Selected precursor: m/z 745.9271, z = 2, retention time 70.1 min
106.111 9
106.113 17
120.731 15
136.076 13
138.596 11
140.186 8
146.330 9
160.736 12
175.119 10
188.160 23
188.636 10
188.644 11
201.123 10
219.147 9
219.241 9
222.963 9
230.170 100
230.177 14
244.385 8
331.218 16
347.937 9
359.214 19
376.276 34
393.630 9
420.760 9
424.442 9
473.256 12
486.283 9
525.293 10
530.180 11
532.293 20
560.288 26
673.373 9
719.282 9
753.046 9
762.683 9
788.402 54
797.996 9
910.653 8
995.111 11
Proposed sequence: [TMT6plex]-ENSIDIVDK[TMT6plex], confident
Precursor error: +0.2 ppm
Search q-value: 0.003
Observed mass: 1489.840 Da
Residues whose order the peaks leave open: I6-D8
Interpreted peaks: 376.276 = y1 | 359.214 = b1 | 473.256 = b2 | 560.288 = b3 | 673.373 = b4 | 788.402 = b5 | 331.218 = a1 | 532.293 = a3 | 230.170 = intact tag

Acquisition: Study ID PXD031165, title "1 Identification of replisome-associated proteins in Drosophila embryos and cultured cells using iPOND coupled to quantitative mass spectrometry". This sample is of Drosophila melanogaster origin. Sample conditions: material: whole embryos; time: 3-5 h after egg laying (post-MZT); extract: iPOND streptavidin pull-down of EdU-labelled nascent chromatin; multiplexed conditions: EdU pulse and thymidine chase replicates. The digesting enzyme was trypsin. Fragmentation = HCD.